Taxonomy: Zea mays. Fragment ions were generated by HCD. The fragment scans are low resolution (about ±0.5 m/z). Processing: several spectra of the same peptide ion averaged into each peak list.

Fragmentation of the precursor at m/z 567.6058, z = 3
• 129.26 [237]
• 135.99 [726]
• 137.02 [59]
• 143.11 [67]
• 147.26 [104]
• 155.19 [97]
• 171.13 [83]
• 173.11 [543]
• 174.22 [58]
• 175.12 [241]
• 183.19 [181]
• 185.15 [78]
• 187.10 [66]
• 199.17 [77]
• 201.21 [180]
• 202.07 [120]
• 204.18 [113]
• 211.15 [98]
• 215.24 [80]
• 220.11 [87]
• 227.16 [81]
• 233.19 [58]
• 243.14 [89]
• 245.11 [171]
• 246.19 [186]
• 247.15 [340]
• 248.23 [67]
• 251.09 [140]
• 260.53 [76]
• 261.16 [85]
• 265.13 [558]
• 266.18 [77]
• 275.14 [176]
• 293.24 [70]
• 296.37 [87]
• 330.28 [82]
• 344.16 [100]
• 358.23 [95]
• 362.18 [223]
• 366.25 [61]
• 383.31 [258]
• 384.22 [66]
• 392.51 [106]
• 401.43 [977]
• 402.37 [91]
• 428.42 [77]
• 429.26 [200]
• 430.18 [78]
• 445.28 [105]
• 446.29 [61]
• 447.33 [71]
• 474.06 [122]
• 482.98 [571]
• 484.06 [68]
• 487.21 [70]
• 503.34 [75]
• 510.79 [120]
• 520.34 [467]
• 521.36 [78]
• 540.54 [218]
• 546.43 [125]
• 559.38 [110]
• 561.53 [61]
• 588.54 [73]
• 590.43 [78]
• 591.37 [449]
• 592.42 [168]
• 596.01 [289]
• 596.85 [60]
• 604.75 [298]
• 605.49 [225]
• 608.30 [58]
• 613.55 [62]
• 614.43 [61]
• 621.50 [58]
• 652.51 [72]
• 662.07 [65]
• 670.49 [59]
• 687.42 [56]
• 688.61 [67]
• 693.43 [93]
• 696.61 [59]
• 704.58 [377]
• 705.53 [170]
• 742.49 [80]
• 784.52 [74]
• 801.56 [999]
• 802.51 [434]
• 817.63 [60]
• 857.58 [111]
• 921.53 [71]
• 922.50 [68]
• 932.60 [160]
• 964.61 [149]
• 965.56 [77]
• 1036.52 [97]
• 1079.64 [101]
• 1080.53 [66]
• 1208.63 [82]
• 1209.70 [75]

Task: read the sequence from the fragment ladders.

From precursor m/z 567.6058 and charge 3+, the neutral mass comes to 1699.796 Da.

y series, reading in from the C-terminus, initial value water plus a proton (19.018):
y1 175.12: +156.10 = R
y2 246.19: +71.07 = A
y3 383.31: +137.12 = H
y4 520.34: +137.03 = H
y5 591.37: +71.03 = A
y6 704.58: +113.21 = L/I
y7 801.56: +96.98 = P
y8 964.61: +163.05 = Y
y9 1079.64: +115.03 = D
y10 1208.63: +128.99 = E
Whole peptide (MH+) minus the last y ion: 492.17 = an unresolved gap

The steps fix [gap 492.17]EDYPLAHHAR, where a mass stands for residues that they leave open. Leu and Ile weigh the same, so both are written L.

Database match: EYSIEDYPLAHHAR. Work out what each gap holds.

EYSI weighs 492.222, for the gap of 492.17.
The peptide's calculated mass is 1699.795 Da.

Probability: 99%
Fragment assignments: {"135.99": "imm Y", "175.12": "y1", "246.19": "y2", "247.15": "b4 2+", "265.13": "a2", "275.14": "b2-H2O", "293.24": "b2", "296.37": "y5 2+", "362.18": "b3-H2O", "366.25": "y3-NH3", "383.31": "y3", "384.22": "y3 iso1", "401.43": "y7 2+", "482.98": "y8 2+", "503.34": "y4-NH3", "520.34": "y4", "521.36": "y4 iso1", "540.54": "y9 2+", "591.37": "y5", "592.42": "y5 iso1", "596.01": "y10-H2O 2+", "604.75": "y10 2+", "687.42": "y6-NH3", "704.58": "y6", "705.53": "y6 iso1", "784.52": "y7-NH3", "801.56": "y7", "802.51": "y7 iso1", "964.61": "y8", "965.56": "y8 iso1", "1079.64": "y9", "1080.53": "y9 iso1", "1208.63": "y10", "1209.70": "y10 iso1"}